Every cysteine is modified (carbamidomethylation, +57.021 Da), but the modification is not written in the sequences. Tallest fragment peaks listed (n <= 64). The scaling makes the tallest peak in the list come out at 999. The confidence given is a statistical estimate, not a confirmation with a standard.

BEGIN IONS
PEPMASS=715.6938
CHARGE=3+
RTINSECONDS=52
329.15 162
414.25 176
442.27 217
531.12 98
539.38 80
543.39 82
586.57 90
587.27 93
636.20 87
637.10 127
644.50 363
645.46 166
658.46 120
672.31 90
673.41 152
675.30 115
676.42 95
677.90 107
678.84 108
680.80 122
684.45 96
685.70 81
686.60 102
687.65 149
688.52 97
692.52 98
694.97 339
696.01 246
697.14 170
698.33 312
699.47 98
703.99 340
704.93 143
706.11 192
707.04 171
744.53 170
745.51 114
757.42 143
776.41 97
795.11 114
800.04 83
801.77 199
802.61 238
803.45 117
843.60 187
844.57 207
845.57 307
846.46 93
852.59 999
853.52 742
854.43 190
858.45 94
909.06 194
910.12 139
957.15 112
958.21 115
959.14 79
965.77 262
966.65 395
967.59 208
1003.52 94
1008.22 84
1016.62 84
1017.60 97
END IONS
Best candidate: not identified
Precursor neutral mass: 2144.060 Da

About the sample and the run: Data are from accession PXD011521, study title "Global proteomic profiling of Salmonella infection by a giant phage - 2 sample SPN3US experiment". Digestion: trypsin. Instrument used: LTQ Orbitrap Velos. Fragment tolerance: 0.5 m/z.